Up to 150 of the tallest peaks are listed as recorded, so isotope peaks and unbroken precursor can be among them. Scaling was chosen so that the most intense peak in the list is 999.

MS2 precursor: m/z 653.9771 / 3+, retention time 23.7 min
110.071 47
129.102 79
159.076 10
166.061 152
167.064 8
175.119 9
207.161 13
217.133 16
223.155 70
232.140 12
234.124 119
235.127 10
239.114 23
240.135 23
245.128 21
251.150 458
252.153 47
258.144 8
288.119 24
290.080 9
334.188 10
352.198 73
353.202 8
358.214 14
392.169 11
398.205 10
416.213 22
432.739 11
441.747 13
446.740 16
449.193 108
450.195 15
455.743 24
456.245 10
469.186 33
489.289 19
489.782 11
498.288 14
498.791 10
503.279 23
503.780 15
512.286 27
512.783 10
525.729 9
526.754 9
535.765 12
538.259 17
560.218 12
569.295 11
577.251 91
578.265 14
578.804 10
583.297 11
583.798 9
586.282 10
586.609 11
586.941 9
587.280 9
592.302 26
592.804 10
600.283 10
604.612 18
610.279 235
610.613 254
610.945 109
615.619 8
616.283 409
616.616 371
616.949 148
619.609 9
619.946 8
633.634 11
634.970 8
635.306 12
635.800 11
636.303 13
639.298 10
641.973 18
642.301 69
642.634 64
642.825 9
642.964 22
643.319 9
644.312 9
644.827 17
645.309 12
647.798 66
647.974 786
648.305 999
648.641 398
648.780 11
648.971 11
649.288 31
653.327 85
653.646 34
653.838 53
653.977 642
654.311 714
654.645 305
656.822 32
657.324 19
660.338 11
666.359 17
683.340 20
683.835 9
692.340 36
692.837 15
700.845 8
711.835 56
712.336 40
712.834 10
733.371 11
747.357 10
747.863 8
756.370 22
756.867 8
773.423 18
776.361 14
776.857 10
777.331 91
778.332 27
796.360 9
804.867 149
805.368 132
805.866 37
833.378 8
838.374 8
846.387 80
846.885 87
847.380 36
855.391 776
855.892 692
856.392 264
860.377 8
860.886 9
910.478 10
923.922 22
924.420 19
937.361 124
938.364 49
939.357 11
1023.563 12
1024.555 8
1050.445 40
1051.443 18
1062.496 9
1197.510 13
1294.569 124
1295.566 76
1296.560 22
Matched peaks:
110.071	imm H
159.076	internal TG
175.119	y1
217.133	internal PF-CO
223.155	a2
232.140	y2
239.114	internal HT
240.135	internal EK-H2O
245.128	internal PF
251.150	b2
252.153	b2 iso1
258.144	internal EK
288.119	internal TGE
290.080	internal C[+57.0215]E
334.188	b3-H2O
352.198	b3
353.202	b3 iso1
358.214	internal PFL
392.169	y3
416.213	internal TGEK
446.740	b8-H2O 2+
449.193	y4
450.195	y4 iso1
455.743	b8 2+
456.245	b8 2+ iso1
469.186	y8 2+
503.279	b9-H2O 2+
503.780	b9-H2O 2+ iso1
512.286	b9 2+
512.783	b9 2+ iso1
525.729	y9 2+
538.259	b5
577.251	y5
583.297	b10-H2O 2+
583.798	b10-H2O 2+ iso1
592.302	b10 2+
592.804	b10 2+ iso1
616.283	y16 3+
616.616	y16 3+ iso1
616.949	y16 3+ iso2
647.974	precursor-H2O 3+
648.305	precursor-H2O 3+ iso1
648.641	precursor-H2O 3+ iso2
648.971	precursor-H2O 3+ iso3
653.977	precursor 3+
654.311	precursor 3+ iso1
654.645	precursor 3+ iso2
656.822	b11 2+
657.324	b11 2+ iso1
666.359	b6
683.340	b12-H2O 2+
683.835	b12-H2O 2+ iso1
692.340	b12 2+
692.837	b12 2+ iso1
711.835	y12 2+
712.336	y12 2+ iso1
712.834	y12 2+ iso2
756.370	b13 2+
756.867	b13 2+ iso1
776.361	y13 2+
776.857	y13 2+ iso1
777.331	y7
778.332	y7 iso1
796.360	y14-NH3 2+
804.867	y14 2+
805.368	y14 2+ iso1
805.866	y14 2+ iso2
846.387	y15-H2O 2+
846.885	y15-H2O 2+ iso1
847.380	y15-H2O 2+ iso2
855.391	y15 2+
855.892	y15 2+ iso1
856.392	y15 2+ iso2
910.478	b8
923.922	y16 2+
924.420	y16 2+ iso1
937.361	y8
938.364	y8 iso1
1023.563	b9
1050.445	y9
1051.443	y9 iso1
1197.510	y10
1294.569	y11
1295.566	y11 iso1
1296.560	y11 iso2
Interpretation: IHTGEKPFLC[+57.0215]EAQGC[+57.0215]GR (near certain)
Mods: carbamidomethylation on C10 and carbamidomethylation on C15 | Elemental formula: C82H130N26O26S2 | Measured neutral mass: 1958.909 Da | Order not shown by the fragments: none

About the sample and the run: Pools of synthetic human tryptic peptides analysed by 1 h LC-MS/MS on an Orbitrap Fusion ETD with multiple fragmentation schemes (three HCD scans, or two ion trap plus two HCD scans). The technique used to fragment the peptides was HCD. Sample: chemically synthesised peptides.